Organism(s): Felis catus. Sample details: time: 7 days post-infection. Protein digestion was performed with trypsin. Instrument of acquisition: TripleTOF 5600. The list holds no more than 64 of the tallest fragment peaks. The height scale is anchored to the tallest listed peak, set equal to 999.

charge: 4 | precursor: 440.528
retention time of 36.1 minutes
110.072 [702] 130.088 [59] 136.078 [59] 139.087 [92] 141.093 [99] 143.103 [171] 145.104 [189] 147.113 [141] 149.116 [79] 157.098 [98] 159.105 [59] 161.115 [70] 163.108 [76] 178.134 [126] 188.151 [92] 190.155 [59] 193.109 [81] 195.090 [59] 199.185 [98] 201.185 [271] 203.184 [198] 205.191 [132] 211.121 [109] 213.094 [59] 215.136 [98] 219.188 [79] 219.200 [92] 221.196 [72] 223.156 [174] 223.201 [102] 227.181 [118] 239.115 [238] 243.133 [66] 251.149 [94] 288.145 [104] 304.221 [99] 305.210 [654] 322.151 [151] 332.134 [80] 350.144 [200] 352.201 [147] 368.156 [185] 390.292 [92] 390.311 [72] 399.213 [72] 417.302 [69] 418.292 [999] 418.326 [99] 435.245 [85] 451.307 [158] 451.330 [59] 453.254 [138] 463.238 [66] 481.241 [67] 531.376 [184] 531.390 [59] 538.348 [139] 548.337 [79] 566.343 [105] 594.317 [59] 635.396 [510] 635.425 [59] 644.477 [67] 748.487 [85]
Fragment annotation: 451.31 (y1), 538.35 (y2), 635.40 (y3), 748.49 (y4), 418.29 (b1), 531.38 (b2), 644.48 (b3), 390.29 (a1), 350.14 (int. ETH-H2O), 368.16 (int. ETH), 481.24 (int. LETH), 110.07 (imm(H)), 305.21 (tag ion)
Match: (+304.21)-LLLETHLPSK(+304.21)
Assignment confidence: secure
Could also be: none found
Mods: an iTRAQ 8-plex tag on the N-terminus and an iTRAQ 8-plex tag on K10 | Elemental formula: C67[13C]14H139N19[15N]2O21 | Theoretical neutral mass: 1758.0865 Da | Matched intensity: 44% | Bond coverage: 7 of 9 | Protein: Nucleolar protein 56 (NOP56, A0ABI7Z0S6) | Neutral mass: 1758.083 Da